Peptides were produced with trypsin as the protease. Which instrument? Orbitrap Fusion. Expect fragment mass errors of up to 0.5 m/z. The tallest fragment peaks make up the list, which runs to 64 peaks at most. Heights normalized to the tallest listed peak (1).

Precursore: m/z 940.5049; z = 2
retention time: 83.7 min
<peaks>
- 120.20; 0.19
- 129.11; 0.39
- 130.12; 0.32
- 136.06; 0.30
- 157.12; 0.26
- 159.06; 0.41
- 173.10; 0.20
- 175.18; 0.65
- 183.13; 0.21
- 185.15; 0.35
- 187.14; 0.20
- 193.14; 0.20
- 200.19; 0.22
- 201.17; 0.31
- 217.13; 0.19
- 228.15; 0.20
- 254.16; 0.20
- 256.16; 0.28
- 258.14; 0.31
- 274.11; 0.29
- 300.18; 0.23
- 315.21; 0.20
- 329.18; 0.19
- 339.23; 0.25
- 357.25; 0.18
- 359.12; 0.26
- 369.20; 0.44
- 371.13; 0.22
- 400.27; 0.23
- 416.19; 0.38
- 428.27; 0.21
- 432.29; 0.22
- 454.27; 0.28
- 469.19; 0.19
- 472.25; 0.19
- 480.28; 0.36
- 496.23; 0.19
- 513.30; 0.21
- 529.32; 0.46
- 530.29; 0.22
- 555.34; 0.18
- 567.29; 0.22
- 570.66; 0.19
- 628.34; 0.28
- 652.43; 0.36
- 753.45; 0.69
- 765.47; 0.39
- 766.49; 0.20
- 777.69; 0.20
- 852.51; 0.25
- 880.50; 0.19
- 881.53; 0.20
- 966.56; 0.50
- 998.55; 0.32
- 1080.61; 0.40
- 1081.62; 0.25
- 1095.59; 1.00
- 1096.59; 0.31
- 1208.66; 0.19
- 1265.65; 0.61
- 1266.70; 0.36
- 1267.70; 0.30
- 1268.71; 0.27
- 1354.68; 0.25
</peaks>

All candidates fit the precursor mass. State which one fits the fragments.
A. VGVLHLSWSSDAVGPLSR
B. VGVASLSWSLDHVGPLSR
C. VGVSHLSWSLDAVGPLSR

Candidate B, VGVASLSWSLDHVGPLSR. How many b and y ions does each candidate match? 8 for A, 12 for B and 8 for C.

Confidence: 99%
Fragment matches: 175.18 [y1], 472.25 [y4], 529.32 [y5], 628.34 [y6], 765.47 [y7], 880.50 [y8], 1080.61 [y10], 1266.70 [y11], 777.69 [y14 2+], 157.12 [b2], 256.16 [b3], 753.45 [b15 2+], 357.25 [y3-H2O], 454.27 [y4-H2O], 129.11 [a2], 228.15 [a3], 159.06 [imm W], 766.49 [y7 iso1], 1081.62 [y10 iso1], 1267.70 [y11 iso1]